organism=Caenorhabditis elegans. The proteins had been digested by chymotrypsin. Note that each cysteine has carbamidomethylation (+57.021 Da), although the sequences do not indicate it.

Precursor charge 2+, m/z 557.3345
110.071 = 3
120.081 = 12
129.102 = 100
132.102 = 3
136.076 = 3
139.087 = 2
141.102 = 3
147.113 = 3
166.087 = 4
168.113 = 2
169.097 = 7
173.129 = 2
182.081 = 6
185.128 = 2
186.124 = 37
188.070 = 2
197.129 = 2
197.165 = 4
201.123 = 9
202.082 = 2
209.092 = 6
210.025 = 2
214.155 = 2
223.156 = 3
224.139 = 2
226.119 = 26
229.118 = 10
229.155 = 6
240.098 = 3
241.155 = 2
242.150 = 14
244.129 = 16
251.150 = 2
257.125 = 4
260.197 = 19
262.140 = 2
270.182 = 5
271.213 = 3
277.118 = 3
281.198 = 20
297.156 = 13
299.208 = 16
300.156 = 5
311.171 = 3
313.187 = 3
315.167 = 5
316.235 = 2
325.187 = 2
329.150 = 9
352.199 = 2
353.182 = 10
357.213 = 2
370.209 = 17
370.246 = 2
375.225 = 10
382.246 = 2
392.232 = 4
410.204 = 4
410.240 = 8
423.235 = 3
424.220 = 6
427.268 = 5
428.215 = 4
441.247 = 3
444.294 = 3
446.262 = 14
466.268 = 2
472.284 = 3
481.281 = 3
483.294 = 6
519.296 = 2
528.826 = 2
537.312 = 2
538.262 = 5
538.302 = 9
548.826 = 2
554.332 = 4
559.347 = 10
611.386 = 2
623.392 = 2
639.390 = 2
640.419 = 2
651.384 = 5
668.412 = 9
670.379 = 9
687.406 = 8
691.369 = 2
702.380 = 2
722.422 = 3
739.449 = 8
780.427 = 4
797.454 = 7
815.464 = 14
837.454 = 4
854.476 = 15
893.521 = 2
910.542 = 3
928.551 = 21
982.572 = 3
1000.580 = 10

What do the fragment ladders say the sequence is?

Precursor: m/z 557.3345; charge: 2+; neutral mass: 1112.654 Da.

Here is the y series, read from the C-terminus and starting from water plus a proton (19.018):
y1 132.102: +113.084 = L/I
y2 260.197: +128.095 = K
y3 375.225: +115.028 = D
y4 446.262: +71.037 = A
y5 559.347: +113.085 = L/I
y6 687.406: +128.059 = Q
y7 815.464: +128.058 = Q
y8 928.551: +113.087 = L/I
Taking the last y ion from MH+ leaves 185.11 = a gap that could be G + K

b series from the N-terminal end, starting value H+ (1.007):
b2 186.124: +185.117 = a gap that could be G + K
b3 299.208: +113.084 = L/I
b4 427.268: +128.060 = Q
b6 668.412: +241.144 = a gap that could be L/I + Q
b7 739.449: +71.037 = A
b8 854.476: +115.027 = D
b9 982.572: +128.096 = K
Gap from the last b ion to MH+ - H2O: 113.08 = L/I

Together the steps give <gap 185.117>LQQLADKL, with each open stretch written as its mass. Each L may be isoleucine.

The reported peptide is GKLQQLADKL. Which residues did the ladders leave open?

GK accounts for the 185.117 gap (calc. 185.116).
Whole peptide: calculated 1112.655 Da, measured 1112.654.

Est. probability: 0.99
Annotated peaks: y1 132.102 | b2-H2O 168.113 | b2-NH3 169.097 | b2 186.124 | y2 260.197 | a3 271.213 | b3-H2O 281.198 | b3 299.208 | internal LAD 300.156 | internal QLA 313.187 | internal ADK 315.167 | y3-H2O 357.213 | internal LQQ 370.209 | internal KLQ 370.246 | y3 375.225 | b4-NH3 410.240 | b4 427.268 | internal QLAD 428.215 | internal QQLA 441.247 | y4 446.262 | internal LQQL 483.294 | y9++ 528.826 | b5-H2O 537.312 | b5-NH3 538.302 | p-NH3++ 548.826 | y5 559.347 | a6 640.419 | b6-NH3 651.384 | b6 668.412 | y6-NH3 670.379 | y6 687.406 | b7-NH3 722.422 | b7 739.449 | y7-H2O 797.454 | y7 815.464 | b8-NH3 837.454 | b8 854.476 | y8-H2O 910.542 | y8 928.551 | b9 982.572